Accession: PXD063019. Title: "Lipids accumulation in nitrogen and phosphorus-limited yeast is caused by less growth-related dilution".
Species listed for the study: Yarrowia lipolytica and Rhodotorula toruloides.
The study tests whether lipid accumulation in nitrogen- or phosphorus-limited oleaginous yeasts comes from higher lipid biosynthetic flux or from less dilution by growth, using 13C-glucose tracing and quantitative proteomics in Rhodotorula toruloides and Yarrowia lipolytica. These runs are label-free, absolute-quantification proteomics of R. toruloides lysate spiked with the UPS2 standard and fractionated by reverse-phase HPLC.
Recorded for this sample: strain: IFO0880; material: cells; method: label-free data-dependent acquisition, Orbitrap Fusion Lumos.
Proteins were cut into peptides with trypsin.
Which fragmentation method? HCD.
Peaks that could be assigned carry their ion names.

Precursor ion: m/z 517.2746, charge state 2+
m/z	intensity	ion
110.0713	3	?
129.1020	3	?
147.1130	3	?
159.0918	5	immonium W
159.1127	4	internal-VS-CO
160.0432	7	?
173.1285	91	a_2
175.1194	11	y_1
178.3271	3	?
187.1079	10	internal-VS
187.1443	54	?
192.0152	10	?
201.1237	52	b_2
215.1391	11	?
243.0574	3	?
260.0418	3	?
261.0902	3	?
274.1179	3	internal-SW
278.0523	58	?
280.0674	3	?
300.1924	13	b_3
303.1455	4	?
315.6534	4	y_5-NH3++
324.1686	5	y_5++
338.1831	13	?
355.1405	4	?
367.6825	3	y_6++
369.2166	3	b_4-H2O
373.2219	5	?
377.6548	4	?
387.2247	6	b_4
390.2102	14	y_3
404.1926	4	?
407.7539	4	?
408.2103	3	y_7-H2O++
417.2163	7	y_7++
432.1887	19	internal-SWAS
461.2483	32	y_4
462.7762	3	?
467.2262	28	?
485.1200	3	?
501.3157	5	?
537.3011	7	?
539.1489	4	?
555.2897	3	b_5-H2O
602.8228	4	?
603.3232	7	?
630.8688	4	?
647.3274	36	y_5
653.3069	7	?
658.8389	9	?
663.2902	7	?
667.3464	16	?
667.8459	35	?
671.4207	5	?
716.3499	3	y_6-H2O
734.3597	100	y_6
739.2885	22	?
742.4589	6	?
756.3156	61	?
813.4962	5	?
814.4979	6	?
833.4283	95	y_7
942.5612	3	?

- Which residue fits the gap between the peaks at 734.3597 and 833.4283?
  The spacing of 99.0686 matches valine (V), whose residue mass is 99.0684.

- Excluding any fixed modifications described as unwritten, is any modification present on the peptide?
  Negative.

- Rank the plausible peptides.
    SIVSWASQR - 99%

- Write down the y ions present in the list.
  y1, y3, y4, y5, y6 and y7.

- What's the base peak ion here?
  Ion: y_6. m/z: 734.3597. Corresponds to the last 6 residues (SWASQR), charge 1+.